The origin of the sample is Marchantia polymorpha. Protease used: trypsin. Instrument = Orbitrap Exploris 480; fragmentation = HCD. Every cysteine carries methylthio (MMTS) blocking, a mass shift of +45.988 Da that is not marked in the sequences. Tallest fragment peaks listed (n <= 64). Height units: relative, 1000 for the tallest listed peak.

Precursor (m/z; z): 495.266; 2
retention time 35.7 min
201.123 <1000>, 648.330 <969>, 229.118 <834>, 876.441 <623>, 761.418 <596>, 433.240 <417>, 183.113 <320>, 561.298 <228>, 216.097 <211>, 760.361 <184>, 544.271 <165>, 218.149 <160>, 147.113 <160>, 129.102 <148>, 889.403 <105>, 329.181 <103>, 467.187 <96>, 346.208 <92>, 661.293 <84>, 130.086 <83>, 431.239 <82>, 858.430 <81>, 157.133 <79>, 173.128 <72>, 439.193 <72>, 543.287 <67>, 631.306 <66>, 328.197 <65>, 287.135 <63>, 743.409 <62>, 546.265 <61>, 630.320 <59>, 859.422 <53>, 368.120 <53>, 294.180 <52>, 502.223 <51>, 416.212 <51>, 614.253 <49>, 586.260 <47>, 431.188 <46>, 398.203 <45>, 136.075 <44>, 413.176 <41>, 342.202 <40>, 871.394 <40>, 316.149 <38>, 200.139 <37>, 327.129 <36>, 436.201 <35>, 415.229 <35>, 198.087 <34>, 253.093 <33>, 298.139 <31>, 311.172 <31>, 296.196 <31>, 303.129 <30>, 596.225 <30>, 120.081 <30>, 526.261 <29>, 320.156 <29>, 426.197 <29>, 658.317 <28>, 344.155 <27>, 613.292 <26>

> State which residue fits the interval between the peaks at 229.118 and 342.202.
The match is leucine or isoleucine (L/I): gap 113.084, residue mass 113.084.

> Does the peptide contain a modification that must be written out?
None to report.

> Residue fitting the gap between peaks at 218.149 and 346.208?
The distance between the peaks is 128.059, which fits the residue mass of glutamine (Q), 128.059.

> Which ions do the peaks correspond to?
147.113 = y1 +K, 218.149 = y2 +A, 346.208 = y3 +Q, 433.240 = y4 +S, 561.298 = y5 +Q, 648.330 = y6 +S, 761.418 = y7 +L, 876.441 = y8 +D, 229.118 = b2 +LD, 342.202 = b3 +L, 129.102 = y1-H2O, 130.086 = y1-NH3, 200.139 = y2-H2O, 328.197 = y3-H2O, 329.181 = y3-NH3, 415.229 = y4-H2O, 416.212 = y4-NH3, 543.287 = y5-H2O, 544.271 = y5-NH3, 630.320 = y6-H2O, 631.306 = y6-NH3, 743.409 = y7-H2O, 858.430 = y8-H2O, 859.422 = y8-NH3, 201.123 = a2, 198.087 = internal SQ-H2O, 216.097 = internal SQ, 287.135 = internal SQA, 298.139 = internal DLS-H2O, 303.129 = internal SQS, 316.149 = internal DLS, 344.155 = internal QSQ, 431.188 = internal SQSQ

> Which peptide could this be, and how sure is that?
LDLSQSQAK
ID confidence: almost certain, 99%

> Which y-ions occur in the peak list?
y1, y2, y3, y4, y5, y6, y7 and y8.

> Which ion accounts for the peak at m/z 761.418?
What appears at m/z 761.418 is y7, namely the last 7 residues (LSQSQAK), charge 1+.

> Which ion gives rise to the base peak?
m/z 201.123 is assigned as a2, that is, the first 2 residues (LD), charge 1+, minus CO.

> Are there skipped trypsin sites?
None.